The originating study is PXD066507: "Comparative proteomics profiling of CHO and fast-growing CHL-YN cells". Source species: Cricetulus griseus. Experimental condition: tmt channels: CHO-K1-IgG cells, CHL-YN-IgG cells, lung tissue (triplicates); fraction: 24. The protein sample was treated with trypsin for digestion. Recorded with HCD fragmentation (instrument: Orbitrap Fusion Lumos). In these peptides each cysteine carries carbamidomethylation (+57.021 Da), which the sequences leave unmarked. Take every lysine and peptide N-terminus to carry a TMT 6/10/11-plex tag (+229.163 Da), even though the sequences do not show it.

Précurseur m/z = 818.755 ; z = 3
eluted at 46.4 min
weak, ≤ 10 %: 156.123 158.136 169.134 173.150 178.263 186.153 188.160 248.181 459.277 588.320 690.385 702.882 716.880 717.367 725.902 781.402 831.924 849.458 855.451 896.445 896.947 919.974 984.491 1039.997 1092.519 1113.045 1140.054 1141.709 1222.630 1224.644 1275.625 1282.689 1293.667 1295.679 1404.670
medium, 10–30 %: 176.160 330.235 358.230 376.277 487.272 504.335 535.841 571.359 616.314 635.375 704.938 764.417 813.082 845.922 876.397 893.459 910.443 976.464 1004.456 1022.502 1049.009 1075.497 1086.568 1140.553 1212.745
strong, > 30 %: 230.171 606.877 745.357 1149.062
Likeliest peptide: QEEEMQAKEEEMQK [99%]
Mods: only the fixed ones; Chemical formula: C94[13C]12H175N22[15N]3O36S2; Calculated mass: 2453.2387 Da; Observed mass: 2453.243 Da; Order taken from the database: none
Marked peaks:
230.171 tag ion
745.357 b4
376.277 y1
358.230 b1
1004.456 b6
635.375 y3
487.272 b2
616.314 b3
910.443 b11^2+
1022.502 y6
764.417 y4
876.397 b5
504.335 y2
893.459 y5
330.235 a1
1075.497 b7
976.464 a6
1049.009 y13^2+
845.922 b10^2+
813.082 precursor-NH3^3+
716.880 b8^2+
781.402 b9^2+
1039.997 b13^2+
459.277 a2
984.491 y12^2+
855.451 y10^2+
717.367 a4
588.320 a3
725.902 y8^2+
919.974 y11^2+
690.385 y7^2+